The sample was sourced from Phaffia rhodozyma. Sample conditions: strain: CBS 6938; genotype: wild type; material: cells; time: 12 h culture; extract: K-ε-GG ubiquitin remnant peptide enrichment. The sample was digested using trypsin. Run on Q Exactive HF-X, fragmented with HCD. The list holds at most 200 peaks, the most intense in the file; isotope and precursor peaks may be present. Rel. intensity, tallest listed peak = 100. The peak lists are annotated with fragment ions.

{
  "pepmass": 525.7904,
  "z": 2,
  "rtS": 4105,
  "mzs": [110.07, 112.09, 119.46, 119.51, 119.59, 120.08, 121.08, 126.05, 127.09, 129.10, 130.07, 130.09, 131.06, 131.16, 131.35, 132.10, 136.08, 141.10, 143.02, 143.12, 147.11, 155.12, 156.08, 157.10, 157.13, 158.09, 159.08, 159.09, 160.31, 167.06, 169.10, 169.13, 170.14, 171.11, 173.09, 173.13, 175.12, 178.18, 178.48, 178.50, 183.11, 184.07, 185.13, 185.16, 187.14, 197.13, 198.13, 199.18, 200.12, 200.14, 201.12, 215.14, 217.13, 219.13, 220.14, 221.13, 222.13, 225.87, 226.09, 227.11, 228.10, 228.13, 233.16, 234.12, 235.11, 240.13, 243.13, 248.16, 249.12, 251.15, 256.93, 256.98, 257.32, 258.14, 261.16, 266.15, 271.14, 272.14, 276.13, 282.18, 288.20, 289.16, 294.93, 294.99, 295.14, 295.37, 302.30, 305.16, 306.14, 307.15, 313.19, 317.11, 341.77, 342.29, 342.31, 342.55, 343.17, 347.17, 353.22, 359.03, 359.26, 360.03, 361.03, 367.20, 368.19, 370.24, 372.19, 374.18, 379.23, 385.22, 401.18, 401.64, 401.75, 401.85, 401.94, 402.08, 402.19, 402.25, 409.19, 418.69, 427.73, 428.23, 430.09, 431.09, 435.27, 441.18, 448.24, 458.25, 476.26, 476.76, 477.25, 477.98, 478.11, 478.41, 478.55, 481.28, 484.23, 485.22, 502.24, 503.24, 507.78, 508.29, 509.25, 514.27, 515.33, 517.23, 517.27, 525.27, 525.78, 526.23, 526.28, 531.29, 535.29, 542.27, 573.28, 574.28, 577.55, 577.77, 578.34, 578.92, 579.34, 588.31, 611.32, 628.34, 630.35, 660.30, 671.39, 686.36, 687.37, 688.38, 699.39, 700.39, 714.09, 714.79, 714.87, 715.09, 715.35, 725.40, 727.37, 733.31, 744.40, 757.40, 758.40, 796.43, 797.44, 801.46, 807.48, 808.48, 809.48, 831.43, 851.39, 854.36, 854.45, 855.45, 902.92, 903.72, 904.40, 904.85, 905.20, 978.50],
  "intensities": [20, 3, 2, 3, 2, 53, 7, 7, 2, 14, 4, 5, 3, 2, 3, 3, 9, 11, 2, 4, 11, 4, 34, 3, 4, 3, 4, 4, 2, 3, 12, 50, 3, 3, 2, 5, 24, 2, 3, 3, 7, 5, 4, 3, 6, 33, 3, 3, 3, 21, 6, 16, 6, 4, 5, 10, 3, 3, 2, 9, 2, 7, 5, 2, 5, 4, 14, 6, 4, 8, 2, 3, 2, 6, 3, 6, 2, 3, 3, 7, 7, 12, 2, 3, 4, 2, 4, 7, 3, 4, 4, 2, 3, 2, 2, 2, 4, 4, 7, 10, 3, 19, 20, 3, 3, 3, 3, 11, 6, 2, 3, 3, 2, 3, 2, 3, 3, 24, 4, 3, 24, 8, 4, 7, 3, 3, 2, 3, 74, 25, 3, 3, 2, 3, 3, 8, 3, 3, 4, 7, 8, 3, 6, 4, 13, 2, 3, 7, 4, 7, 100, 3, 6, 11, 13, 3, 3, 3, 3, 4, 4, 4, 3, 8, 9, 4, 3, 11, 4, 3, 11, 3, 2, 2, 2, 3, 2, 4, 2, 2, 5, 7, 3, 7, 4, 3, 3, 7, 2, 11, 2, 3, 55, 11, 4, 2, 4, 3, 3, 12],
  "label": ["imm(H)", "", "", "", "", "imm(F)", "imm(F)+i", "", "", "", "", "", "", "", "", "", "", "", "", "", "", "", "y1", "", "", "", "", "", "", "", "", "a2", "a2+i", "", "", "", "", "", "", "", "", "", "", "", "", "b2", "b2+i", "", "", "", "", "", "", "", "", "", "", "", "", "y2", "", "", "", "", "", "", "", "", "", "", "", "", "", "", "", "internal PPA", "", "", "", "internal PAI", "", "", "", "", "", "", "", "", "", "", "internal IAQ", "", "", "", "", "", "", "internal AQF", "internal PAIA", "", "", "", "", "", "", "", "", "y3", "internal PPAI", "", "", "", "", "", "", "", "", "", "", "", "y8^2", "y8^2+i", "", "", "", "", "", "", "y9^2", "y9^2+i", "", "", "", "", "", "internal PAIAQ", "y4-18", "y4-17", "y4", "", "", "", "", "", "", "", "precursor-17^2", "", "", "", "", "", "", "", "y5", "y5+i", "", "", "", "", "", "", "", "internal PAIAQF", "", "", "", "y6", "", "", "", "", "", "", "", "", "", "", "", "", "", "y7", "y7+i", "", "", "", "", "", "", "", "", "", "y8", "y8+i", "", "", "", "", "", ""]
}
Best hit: VPPAIAQFAH
Estimated confidence: high
Runners-up: none
Modifications: none
Elemental formula: C50H75N13O12
Monoisotopic mass: 1049.5658 Da
Matched intensity: 36%
Cleavages seen: 9 of 9
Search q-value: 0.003
Protein: 60S ribosomal protein L8 (A0A0F7SPL4)
Neutral mass: 1049.566 Da
Peptide ends: one end was not made by the enzyme